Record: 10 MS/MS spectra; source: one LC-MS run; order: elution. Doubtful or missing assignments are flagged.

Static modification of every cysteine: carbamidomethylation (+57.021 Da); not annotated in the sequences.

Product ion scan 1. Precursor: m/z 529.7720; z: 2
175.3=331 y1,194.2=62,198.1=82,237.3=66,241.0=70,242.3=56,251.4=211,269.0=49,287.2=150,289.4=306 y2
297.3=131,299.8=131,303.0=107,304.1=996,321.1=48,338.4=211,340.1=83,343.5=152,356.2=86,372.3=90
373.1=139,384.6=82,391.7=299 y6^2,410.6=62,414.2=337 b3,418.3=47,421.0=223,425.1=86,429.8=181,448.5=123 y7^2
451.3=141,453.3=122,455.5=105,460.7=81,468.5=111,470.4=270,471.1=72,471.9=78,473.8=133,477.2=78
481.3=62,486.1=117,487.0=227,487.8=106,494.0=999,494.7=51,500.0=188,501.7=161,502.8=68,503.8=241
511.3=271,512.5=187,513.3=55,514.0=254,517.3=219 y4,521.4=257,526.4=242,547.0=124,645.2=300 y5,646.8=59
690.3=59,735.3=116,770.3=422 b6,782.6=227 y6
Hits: {"YIHQIDNR": 0.85, "something unlisted": 0.15}
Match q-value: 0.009
Measured neutral mass: 1057.529 Da

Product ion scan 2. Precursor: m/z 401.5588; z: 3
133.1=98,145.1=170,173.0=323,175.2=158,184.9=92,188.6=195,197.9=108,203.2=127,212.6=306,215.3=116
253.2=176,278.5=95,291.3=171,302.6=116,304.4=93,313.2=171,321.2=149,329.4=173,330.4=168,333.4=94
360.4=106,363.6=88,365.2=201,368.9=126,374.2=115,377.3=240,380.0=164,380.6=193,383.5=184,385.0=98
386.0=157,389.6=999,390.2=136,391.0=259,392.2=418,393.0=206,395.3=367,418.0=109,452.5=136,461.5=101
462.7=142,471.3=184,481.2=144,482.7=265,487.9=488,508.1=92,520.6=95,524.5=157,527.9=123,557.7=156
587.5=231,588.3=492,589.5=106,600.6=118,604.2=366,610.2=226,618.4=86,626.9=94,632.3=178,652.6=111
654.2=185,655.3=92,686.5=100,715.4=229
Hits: no reliable match
Measured neutral mass: 1201.655 Da

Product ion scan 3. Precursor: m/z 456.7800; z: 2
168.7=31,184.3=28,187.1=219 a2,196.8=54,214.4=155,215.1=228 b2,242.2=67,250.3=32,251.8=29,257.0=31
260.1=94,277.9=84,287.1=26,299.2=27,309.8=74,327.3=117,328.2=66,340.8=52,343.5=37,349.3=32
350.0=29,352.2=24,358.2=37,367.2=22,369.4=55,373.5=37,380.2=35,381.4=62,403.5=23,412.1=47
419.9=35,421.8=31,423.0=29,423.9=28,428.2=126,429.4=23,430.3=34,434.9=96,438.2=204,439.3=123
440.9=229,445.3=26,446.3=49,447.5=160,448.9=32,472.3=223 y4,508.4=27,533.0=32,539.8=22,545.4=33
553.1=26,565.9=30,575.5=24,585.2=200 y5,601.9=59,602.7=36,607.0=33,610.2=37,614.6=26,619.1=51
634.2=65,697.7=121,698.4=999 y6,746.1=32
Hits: {"TIILPNNK": 0.30, "something unlisted": 0.70}
Measured neutral mass: 911.545 Da

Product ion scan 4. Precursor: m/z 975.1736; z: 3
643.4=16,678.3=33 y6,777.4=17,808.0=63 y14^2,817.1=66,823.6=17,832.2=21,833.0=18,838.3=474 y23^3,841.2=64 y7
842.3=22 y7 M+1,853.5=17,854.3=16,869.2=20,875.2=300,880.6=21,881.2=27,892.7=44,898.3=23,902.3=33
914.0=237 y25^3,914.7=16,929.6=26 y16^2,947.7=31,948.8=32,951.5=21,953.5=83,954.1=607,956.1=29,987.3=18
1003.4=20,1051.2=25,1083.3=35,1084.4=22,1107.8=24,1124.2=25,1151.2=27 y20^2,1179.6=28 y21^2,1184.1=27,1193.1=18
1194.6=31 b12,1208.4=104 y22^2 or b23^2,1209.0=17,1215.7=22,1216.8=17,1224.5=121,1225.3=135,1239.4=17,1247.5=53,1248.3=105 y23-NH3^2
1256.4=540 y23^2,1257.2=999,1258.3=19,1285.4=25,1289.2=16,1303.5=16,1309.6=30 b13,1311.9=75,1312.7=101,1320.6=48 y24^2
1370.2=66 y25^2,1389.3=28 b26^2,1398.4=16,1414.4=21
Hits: {"AIVQPGGSIKDQDSIEMANKYGITM[Oxidation]LK": 0.65, "AIVQPGGSIKDQDSIEM[Oxidation]ANKYGITMLK": 0.35}
Measured neutral mass: 2922.499 Da

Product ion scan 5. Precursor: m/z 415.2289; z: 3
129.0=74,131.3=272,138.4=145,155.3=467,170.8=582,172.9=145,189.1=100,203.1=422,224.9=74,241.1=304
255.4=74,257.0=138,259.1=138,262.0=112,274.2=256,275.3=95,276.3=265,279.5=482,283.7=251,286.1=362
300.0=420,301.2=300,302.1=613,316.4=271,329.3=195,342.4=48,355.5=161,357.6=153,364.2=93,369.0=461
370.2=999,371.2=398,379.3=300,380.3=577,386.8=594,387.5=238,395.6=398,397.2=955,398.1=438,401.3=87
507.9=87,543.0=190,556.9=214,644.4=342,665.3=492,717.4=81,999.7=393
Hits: unassigned
Measured neutral mass: 1242.665 Da

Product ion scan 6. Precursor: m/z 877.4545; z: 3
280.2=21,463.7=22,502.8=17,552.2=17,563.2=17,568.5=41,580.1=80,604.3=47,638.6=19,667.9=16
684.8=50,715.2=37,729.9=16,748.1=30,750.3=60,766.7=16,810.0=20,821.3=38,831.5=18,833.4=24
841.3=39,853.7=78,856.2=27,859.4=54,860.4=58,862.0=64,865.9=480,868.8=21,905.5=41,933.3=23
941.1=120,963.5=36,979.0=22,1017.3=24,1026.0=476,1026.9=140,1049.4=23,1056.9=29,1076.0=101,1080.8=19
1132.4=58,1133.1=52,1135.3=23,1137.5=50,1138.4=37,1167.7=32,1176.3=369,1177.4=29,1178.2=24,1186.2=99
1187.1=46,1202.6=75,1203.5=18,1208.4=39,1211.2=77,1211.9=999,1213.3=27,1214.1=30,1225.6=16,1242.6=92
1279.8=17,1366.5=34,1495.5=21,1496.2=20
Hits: not identified
Measured neutral mass: 2629.342 Da

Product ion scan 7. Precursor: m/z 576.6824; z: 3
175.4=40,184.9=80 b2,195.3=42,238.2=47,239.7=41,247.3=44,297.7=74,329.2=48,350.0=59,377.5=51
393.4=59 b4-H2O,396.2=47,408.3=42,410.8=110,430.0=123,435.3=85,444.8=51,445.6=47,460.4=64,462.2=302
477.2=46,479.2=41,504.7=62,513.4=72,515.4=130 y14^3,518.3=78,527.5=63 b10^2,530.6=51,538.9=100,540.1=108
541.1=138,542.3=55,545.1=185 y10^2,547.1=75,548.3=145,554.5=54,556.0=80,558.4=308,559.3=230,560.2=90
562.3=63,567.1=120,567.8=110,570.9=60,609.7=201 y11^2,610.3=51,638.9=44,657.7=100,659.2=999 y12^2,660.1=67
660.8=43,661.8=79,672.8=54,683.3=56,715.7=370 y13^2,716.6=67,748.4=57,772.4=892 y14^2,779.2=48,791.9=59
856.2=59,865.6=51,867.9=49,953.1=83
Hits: {"LALLVEAPFVKVEATK": 0.80, "something unlisted": 0.20}
Measured neutral mass: 1727.025 Da

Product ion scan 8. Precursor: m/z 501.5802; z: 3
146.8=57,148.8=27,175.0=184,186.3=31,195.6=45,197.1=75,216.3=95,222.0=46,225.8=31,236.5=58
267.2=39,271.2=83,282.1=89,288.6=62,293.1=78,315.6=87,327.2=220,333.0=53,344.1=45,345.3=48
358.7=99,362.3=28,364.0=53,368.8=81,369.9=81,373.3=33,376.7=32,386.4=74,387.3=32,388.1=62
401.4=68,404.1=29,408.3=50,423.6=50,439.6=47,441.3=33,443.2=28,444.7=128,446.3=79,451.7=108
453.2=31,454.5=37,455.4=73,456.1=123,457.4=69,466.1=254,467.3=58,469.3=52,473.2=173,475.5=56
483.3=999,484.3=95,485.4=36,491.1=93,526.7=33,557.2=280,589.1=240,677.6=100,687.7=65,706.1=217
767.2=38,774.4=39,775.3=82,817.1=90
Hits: no reliable match
Measured neutral mass: 1501.719 Da

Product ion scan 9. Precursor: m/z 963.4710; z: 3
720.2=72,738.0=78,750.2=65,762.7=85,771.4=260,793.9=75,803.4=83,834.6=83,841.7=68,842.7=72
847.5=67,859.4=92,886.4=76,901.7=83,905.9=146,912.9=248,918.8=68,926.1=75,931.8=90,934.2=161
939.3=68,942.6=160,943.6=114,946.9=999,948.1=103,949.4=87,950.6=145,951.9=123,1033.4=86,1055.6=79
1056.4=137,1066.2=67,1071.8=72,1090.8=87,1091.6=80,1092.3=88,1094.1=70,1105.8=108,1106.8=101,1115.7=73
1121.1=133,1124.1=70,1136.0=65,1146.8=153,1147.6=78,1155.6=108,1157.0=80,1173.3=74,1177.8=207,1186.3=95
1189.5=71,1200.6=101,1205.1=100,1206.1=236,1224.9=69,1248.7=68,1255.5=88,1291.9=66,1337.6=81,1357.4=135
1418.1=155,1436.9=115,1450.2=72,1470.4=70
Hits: none found
Measured neutral mass: 2887.391 Da

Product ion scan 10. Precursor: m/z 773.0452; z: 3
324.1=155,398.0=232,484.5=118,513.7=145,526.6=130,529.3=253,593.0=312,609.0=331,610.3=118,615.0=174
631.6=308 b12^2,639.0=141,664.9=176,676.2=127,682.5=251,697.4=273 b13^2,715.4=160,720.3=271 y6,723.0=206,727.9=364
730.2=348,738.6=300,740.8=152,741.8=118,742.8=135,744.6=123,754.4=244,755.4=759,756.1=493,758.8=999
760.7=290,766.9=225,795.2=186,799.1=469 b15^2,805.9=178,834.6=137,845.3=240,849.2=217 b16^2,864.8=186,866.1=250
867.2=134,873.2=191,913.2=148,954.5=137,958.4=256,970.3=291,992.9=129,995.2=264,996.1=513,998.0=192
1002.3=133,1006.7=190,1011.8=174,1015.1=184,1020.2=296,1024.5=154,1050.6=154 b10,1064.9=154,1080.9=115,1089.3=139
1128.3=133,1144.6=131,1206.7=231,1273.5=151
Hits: {"GLSESQATEM[Oxidation]IVMGFVEPFTK": 0.55, "GLSESQATEMIVM[Oxidation]GFVEPFTK": 0.05, "something unlisted": 0.40}
Measured neutral mass: 2316.114 Da

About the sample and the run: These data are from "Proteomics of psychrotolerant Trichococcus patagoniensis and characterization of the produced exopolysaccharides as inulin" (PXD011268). The origin of the sample is Trichococcus patagoniensis. Sample conditions: strain: DSM 18806T; material: cells; treatment: growth at 30 °C; extract: French press lysate, in-gel tryptic digest; fraction: gel slice b. Digestion protease: trypsin. How were the spectra acquired? On LTQ Orbitrap, using CID. Fragment tolerance: 0.5 m/z.